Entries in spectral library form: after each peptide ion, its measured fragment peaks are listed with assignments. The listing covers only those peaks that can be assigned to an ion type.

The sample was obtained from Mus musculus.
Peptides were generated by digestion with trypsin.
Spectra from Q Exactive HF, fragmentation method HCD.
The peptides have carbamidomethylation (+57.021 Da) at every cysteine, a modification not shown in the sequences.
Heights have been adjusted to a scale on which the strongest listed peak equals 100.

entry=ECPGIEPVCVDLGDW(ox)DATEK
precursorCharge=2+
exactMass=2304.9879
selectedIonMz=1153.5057
#m/z (Th)|I(rel)|Annotation
129.103|9|y1-H2O
130.087|7|y1-NH3
133.043|9|imm C(cam)
147.113|11|y1
258.145|5|y2-H2O
262.086|8|a2
268.166|54|PGI internal
272.070|12|b2-H2O
276.156|7|y2
290.080|32|b2
300.155|9|GIE internal
315.112|9|CPG internal
357.159|18|PVC internal
369.123|10|b3-H2O
375.134|17|CVD internal
377.202|15|y3
397.208|100|PGIE internal
426.144|33|b4-H2O
428.197|6|CPGI internal
430.230|6|y4-H2O
444.156|16|b4
448.240|28|y4
456.228|10|PVCV internal
474.199|4|VCVD internal
486.202|5|EPVC internal
488.215|5|CVDL internal
494.263|8|PGIEP internal
529.245|5|a5
539.229|5|b5-H2O
557.240|10|b5
563.268|13|y5
571.255|16|PVCVD internal
593.329|6|PGIEPV internal
686.280|5|b6
747.332|68|y6-H2O
765.342|25|y6
937.389|20|y8
1032.463|4|y9-H2O
1050.473|23|y9
1165.499|10|y10
1424.596|7|y12
1425.601|10|y12 13C
1620.719|12|y14
1621.720|17|y14 13C
Chance of being right: 90%